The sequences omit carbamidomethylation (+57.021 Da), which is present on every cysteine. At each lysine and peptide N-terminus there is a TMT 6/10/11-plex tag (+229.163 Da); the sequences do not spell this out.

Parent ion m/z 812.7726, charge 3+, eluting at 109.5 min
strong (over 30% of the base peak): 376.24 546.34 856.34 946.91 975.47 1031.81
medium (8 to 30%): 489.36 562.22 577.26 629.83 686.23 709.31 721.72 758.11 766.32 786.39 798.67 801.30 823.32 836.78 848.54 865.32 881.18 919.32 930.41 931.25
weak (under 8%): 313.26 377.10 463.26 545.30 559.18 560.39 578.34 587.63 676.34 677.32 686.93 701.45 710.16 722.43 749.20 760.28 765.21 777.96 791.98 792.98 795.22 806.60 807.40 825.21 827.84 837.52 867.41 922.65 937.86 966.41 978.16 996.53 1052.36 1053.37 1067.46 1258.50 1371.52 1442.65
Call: ATCPPSCTSPLLVFVNSK - probable, 90%
Modified residues: only the fixed ones; Formula: C102[13C]8H180N24[15N]2O31S2; Calculated mass: 2435.2958 Da; Precursor mass error: +0.1 ppm; Share of listed intensity explained: 29%; Backbone bonds with an ion: 8 of 17; Source protein: Diacylglycerol kinase delta (Dgkd, E9PUQ8); Species: Mus musculus; Order taken from the database: A1-C3, P4-L11
Ions assigned:
376.24,y_1
377.10,y_1 13C
463.26,y_2
562.22,b_3
577.26,y_3
578.34,y_3 13C
676.34,y_4
677.32,y_4 13C
701.45,b_11++
758.11,b_12++
798.67,b_13-H2O++
823.32,y_5
881.18,b_14++
922.65,y_6
930.41,b_15++
937.86,y_15++
975.47,a_7

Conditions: Organism(s): Mus musculus. The protease used was trypsin. The spectra were recorded with CID fragmentation. Fragment m/z values are accurate only to about 0.5.